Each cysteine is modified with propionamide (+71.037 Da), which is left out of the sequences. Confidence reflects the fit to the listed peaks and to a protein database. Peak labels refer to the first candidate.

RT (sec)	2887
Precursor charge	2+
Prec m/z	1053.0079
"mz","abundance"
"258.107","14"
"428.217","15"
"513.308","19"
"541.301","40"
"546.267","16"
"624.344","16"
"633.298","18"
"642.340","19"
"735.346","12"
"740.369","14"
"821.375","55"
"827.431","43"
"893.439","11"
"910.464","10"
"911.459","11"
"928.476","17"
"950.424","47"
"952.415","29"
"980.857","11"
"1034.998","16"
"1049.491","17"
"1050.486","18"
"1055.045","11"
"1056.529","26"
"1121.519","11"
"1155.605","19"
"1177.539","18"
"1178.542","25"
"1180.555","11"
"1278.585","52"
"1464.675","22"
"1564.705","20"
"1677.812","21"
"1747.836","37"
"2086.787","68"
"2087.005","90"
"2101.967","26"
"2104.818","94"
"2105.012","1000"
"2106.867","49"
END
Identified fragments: y5 546.267, y6 633.298, y8 821.375, y9 950.424, y10 1049.491, y12 1177.539, y13 1278.585, y16 1564.705, y17 1677.812, b3 258.107, b5 428.217, b6 541.301, b7 642.340, b9 827.431, b10 928.476, b12 1056.529, b13 1155.605, b7-H2O 624.344, b10-H2O 910.464, b10-NH3 911.459, a6 513.308, prec 2105.012, y10 isotope 1050.486, y12 isotope 1178.542
ID: AEGVALTNATGAVESTSQAGDR
Probability correct: 0.99
Modified residues: none
Error: -1.0 ppm
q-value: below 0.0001
Source protein: Protein kinase C and casein kinase substrate in neurons protein 1 (PACSIN1, Q9BY11)
Position in protein: 323-344
Protein's organism: Homo sapiens

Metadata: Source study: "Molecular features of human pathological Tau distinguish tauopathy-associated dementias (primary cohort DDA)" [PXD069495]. Material from Homo sapiens was analysed. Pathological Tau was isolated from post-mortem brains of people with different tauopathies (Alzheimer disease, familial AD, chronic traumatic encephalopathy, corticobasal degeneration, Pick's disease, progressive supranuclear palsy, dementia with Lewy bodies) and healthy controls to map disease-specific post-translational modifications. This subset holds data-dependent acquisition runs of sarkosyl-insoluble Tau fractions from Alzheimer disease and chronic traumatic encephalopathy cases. Sample conditions: material: cerebral cortex; clinical group: chronic traumatic encephalopathy; extract: sarkosyl-insoluble fraction. Proteolysis: trypsin. Source instrument: timsTOF Pro.